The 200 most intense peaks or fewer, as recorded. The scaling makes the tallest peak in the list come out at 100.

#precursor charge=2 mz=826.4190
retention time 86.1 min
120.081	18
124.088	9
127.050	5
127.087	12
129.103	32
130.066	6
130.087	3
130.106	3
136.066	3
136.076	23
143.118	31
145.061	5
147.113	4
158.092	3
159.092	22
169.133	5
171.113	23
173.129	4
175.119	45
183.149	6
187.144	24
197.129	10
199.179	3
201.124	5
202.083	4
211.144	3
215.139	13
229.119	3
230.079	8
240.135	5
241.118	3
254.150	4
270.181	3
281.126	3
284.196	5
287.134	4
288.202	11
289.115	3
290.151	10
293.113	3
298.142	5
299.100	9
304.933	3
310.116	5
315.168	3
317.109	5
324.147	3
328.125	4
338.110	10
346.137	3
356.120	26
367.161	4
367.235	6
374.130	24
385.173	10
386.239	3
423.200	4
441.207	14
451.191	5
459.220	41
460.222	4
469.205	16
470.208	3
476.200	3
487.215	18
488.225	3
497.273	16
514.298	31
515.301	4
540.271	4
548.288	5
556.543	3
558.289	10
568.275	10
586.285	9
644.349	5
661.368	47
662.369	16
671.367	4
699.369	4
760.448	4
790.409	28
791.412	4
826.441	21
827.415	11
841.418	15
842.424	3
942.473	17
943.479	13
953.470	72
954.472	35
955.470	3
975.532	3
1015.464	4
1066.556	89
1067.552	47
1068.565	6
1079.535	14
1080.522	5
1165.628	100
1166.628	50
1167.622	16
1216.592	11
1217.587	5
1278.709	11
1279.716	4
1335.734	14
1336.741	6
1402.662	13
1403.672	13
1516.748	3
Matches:
1. N(deam)GGSGIVLYEFPLER - near certain, 99%
PTMs: deamidation on N1
Elemental formula: C75H114N18O24
Matched intensity: 67%
Bond coverage: 10 of 14
Protein's organism: Dreissena polymorpha
Measured neutral mass: 1650.823 Da
Ion assignments: {"175.119": "y1", "514.298": "y4", "661.368": "y5", "790.409": "y6", "953.470": "y7", "1066.556": "y8", "1165.628": "y9", "1278.709": "y10", "1335.734": "y11", "230.079": "b3", "317.109": "b4", "374.130": "b5", "487.215": "b6", "586.285": "b7", "699.369": "b8", "158.092": "y1-NH3", "287.134": "y2-NH3", "497.273": "y4-NH3", "299.100": "b4-H2O", "356.120": "b5-H2O", "469.205": "b6-H2O", "568.275": "b7-H2O", "145.061": "a2", "202.083": "a3", "289.115": "a4", "346.137": "a5", "459.220": "a6", "558.289": "a7", "143.118": "internal-GI-CO", "171.113": "internal-GI", "183.149": "internal-PL-CO", "211.144": "internal-PL", "270.181": "internal-GIV", "293.113": "internal-YE", "315.168": "internal-GSGI", "120.081": "imm. F", "136.076": "imm. Y", "460.222": "a6 isotope", "470.208": "b6-H2O isotope", "515.301": "y4 isotope", "662.369": "y5 isotope", "791.412": "y6 isotope", "954.472": "y7 isotope", "955.470": "y7 2nd isotope", "1067.552": "y8 isotope", "1166.628": "y9 isotope", "1167.622": "y9 2nd isotope", "1279.716": "y10 isotope", "1336.741": "y11 isotope"}

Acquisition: The sample under study is from Dreissena polymorpha. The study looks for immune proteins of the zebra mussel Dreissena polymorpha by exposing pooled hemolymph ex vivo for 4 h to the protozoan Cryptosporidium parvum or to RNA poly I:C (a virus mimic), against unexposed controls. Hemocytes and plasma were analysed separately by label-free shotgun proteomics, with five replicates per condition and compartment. Digestion was done with trypsin. Instrument used: Q Exactive HF.